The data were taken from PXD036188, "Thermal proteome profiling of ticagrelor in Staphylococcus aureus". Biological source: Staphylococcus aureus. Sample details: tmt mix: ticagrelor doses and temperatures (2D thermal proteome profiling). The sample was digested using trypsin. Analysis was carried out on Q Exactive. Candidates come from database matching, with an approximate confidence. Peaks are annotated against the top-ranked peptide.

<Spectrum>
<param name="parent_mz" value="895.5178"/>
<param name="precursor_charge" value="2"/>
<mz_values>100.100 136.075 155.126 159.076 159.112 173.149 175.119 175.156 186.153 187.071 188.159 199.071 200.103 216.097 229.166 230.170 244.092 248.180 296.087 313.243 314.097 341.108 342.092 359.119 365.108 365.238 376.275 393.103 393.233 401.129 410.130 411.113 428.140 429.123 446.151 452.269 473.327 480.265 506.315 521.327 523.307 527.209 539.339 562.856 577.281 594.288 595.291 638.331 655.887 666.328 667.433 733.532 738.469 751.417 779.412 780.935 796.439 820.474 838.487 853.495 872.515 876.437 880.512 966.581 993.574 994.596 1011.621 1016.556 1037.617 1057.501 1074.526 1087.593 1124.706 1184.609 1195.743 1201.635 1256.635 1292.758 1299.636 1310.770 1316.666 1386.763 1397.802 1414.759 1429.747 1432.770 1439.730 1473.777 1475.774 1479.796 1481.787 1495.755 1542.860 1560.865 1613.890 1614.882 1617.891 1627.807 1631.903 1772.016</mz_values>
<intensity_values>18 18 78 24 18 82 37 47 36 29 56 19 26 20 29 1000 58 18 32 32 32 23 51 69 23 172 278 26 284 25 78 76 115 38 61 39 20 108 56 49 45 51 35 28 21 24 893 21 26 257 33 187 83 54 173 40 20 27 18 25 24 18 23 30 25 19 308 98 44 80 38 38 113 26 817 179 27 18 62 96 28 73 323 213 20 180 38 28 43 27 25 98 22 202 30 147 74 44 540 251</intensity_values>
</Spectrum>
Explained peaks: 376.275 [y1]; 733.532 [y2]; 1011.621 [y4]; 506.315 [y4++]; 1124.706 [y5]; 562.856 [y5++]; 1195.743 [y6]; 1310.770 [y7]; 655.887 [y7++]; 1397.802 [y8]; 393.233 [b1]; 480.265 [b2]; 595.291 [b3]; 666.328 [b4]; 779.412 [b5]; 1057.501 [b7]; 1414.759 [b8]; 994.596 [y4-NH3]; 1292.758 [y7-H2O]; 577.281 [b3-H2O]; 876.437 [b6-H2O]; 365.238 [a1]; 452.269 [a2]; 638.331 [a4]; 751.417 [a5]; 1386.763 [a8]; 159.076 [int(DA-CO)]; 187.071 [int(DA)]; 521.327 [int(YK(tmt))]; 136.075 [imm(Y)]; 230.170 [cleaved tag]
Best candidate: (tmt)-YSDAIDYK(tmt)K(tmt)
Confidence: 0.99
PTMs: a TMT 6/10/11-plex tag on the N-terminus, a TMT 6/10/11-plex tag on K8 and a TMT 6/10/11-plex tag on K9
Formula: C74[13C]12H135N14[15N]3O23
Calculated mass: 1789.0230 Da
Matched intensity: 59%
Cleavages seen: 7 of 8
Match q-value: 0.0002
Neutral mass: 1789.021 Da
Order taken from the database: D6-Y7